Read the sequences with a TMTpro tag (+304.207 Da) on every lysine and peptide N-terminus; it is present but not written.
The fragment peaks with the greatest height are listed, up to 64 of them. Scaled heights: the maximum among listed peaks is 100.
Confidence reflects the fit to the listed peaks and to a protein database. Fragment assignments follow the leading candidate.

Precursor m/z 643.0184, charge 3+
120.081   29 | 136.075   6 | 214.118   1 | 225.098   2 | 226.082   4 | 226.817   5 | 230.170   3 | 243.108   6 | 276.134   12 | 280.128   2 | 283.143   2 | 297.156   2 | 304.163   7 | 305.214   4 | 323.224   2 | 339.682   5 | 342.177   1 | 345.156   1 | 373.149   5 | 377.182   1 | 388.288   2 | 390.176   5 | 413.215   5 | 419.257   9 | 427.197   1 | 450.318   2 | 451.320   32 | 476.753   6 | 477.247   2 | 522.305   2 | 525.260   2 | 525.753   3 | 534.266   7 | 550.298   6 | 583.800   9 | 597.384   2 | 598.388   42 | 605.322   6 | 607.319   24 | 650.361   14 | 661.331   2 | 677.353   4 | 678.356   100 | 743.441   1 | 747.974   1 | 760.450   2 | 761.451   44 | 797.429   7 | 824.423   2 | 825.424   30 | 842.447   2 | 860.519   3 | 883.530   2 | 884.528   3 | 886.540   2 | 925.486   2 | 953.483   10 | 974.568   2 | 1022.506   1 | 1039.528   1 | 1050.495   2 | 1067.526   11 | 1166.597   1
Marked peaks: 451.320 -> y1+, 598.388 -> y2+, 761.451 -> y3+, 860.519 -> y4+, 974.568 -> y5+, 419.257 -> b1+, 550.298 -> b2+, 607.319 -> b3+, 678.356 -> b4+, 825.424 -> b5+, 953.483 -> b6+, 1067.526 -> b7+, 1166.597 -> b8+, 743.441 -> y3-H2O+, 661.331 -> b4-NH3+, 1050.495 -> b7-NH3+, 522.305 -> a2+, 650.361 -> a4+, 797.429 -> a5+, 925.486 -> a6+, 1039.528 -> a7+, 214.118 -> NV internal, 243.108 -> QN internal, 276.134 -> FQ internal, 342.177 -> QNV internal, 377.182 -> NVY internal, 390.176 -> FQN internal, 120.081 -> imm F, 136.075 -> imm Y, 305.214 -> tag ion
Leading candidate: NMGAFQNVYFK (0.99)
Modifications: only the fixed ones
Precursor mass error: +0.8 ppm
Cleavages seen: 10 of 10
Species: Bdellovibrio bacteriovorus
Order not shown by the fragments: none

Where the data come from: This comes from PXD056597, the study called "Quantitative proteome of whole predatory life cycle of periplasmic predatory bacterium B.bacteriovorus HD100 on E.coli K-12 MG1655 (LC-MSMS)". Derived from Bdellovibrio bacteriovorus HD100. Experimental condition: strain: HD100 and K-12 MG1655; material: cell pellet; genotype: wild type; medium: Ca/HEPES buffer. The enzyme used for digestion was trypsin. What were the spectra measured on? Orbitrap Fusion Lumos.